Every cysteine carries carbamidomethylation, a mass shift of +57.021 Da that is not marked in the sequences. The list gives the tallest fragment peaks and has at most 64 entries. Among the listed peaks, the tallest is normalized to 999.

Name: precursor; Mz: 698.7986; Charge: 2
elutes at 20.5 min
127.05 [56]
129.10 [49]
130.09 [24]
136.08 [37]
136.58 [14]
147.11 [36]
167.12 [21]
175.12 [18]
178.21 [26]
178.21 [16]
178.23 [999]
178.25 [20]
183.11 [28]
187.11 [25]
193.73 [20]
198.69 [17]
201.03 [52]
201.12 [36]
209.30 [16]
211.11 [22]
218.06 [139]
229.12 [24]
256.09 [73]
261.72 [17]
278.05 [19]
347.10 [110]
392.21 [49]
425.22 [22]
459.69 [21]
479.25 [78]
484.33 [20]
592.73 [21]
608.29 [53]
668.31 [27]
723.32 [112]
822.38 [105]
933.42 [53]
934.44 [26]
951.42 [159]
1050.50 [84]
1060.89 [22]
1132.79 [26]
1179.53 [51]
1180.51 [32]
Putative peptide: GCEVEVDESGSTK (0.99)
PTMs: only the fixed ones
Chemical formula: C54H89N15O26S
Calculated mass: 1395.5824 Da
Explained intensity: 38%
Backbone bonds with an ion: 9 of 12
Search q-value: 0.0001
Fragment ions:
* 129.10 = y1-H2O
* 130.09 = y1-NH3
* 147.11 = y1
* 218.06 = b2
* 347.10 = b3
* 392.21 = y4
* 479.25 = y5
* 608.29 = y6
* 723.32 = y7
* 822.38 = y8
* 933.42 = y9-H2O
* 951.42 = y9
* 1050.50 = y10
* 1179.53 = y11

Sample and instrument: The sample was taken from Arabidopsis thaliana. Conditions of this sample: strain: Col-0; method: IP-MS, 140 min gradient, Orbitrap. The digest was prepared with trypsin. The fragmentation method was HCD.